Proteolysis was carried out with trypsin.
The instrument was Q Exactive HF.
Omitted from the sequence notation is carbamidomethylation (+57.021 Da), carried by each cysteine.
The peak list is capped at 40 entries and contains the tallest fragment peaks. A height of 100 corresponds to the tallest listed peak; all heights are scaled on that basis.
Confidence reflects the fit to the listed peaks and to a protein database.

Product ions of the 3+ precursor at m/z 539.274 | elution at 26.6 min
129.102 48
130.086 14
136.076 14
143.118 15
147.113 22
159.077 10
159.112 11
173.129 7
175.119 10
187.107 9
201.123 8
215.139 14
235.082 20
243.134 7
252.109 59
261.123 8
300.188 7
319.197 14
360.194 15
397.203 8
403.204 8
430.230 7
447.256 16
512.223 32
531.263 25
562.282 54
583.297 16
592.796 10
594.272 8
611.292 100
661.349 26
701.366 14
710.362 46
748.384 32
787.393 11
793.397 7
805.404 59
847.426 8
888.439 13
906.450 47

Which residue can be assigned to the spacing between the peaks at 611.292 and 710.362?
Subtraction gives 99.070, which matches the residue mass of valine (V) (99.068).

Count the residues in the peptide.
15 residues long.

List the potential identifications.
NHPYVVTGSVDQTAK (confidence 0.99)

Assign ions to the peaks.
129.102 (y1-H2O), 130.086 (y1-NH3), 136.076 (Y immonium), 147.113 (y1), 159.077 (TG internal), 159.112 (SV-CO internal), 187.107 (SV internal), 201.123 (y2-NH3), 235.082 (b2-NH3), 252.109 (b2), 261.123 (PY internal), 319.197 (y3), 360.194 (PYV internal), 397.203 (b7-H2O²⁺), 403.204 (y8²⁺), 430.230 (y4-NH3), 447.256 (y4), 512.223 (b4), 562.282 (y5), 583.297 (a5), 594.272 (b5-NH3), 611.292 (b5), 661.349 (y6), 710.362 (b6), 748.384 (y7), 787.393 (y8-H2O), 793.397 (b7-H2O), 805.404 (y8), 888.439 (y9-H2O), 906.450 (y9)

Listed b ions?
b2, b4, b5 and b6.